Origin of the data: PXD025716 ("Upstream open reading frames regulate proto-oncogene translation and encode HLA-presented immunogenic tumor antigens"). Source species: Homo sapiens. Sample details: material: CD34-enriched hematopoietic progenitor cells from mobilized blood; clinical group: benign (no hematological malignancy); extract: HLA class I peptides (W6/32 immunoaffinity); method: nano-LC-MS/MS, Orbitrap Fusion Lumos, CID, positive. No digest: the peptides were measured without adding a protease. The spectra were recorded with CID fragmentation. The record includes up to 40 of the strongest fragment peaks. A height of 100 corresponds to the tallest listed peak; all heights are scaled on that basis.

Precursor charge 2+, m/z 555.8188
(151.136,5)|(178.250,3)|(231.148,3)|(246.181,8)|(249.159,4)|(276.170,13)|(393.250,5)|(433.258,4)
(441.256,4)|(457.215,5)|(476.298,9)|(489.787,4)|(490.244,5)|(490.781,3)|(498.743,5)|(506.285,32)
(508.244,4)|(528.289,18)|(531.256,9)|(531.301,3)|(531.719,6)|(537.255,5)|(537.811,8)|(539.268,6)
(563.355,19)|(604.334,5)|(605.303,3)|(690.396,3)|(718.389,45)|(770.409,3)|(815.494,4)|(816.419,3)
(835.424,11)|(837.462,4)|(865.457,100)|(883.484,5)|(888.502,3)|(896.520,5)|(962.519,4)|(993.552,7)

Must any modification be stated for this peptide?
The answer is no.

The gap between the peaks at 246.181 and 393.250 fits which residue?
The spacing of 147.069 matches phenylalanine (F), whose residue mass is 147.068.

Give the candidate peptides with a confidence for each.
RLYDGLFKV (0.99)

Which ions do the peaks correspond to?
{"b7+": 865.457, "b6+": 718.389, "y5+": 563.355, "int FK": 276.170, "b4-NH3+": 531.256, "y2+": 246.181, "b8+": 993.552, "y3+": 393.250, "b3+": 433.258, "a7+": 837.462, "a6+": 690.396, "b5+": 605.303}
Probable co-eluting peptide: LYDLVTEKM [z=2] - y4+ 508.244, b5+ 604.334, y7+ 835.424, b8+ 962.519